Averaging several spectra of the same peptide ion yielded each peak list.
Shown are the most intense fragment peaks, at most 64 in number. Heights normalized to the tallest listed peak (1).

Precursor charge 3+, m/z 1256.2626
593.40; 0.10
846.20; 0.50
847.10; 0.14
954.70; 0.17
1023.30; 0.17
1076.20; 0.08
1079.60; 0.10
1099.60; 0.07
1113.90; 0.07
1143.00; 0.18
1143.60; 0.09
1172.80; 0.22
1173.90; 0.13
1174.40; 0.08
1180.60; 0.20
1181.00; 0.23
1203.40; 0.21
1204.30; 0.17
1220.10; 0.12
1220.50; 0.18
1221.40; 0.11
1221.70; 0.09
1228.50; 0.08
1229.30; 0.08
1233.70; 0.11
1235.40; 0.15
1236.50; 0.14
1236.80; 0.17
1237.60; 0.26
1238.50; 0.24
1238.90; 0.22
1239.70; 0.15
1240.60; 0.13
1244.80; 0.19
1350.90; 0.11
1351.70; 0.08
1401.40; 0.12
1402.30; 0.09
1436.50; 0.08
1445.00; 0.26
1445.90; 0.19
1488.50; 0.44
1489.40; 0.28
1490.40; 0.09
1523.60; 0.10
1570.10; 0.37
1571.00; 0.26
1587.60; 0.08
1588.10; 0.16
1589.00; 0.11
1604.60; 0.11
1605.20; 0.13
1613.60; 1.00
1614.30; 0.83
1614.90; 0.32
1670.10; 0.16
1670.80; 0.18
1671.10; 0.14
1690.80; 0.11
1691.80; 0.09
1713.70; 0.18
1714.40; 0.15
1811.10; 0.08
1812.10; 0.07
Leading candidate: EVLSISYSSTNLEWLHGC(cam)PPPYHTFEEPSYVK (99%)
Modified residues: carbamidomethylation on C18
Elemental formula: C173H248N40O53S
Explained intensity: 45%
Bond coverage: 17 of 31
Protein: Cytochrome c oxidase subunit 1 (Mt-co1, P05503)
Order not shown by the fragments: E1-V2, N11-E13, G17-C18, P19-H23, T24-E26, P28-K32
Peak annotations:
593.40 y5
1099.60 y9
1690.80 y14
846.20 y14++
954.70 y16++
1023.30 y17++
1079.60 y18++
1172.80 y19++
1350.90 y22++
1401.40 y23++
1445.00 y24++
1488.50 y25++
1570.10 y26++
1613.60 y27++
1076.20 y27+++
1670.10 y28++
1113.90 y28+++
1713.70 y29++
1180.60 y30+++
1523.60 b26++
1588.10 b27++
1436.50 y24-NH3++
1670.80 b29-H2O++
1236.80 y10 or y20++
1691.80 y14 iso1

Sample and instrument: Sample: Rattus norvegicus. The fragmentation method was CID. Low-resolution MS/MS; allow 0.5 m/z on fragment masses.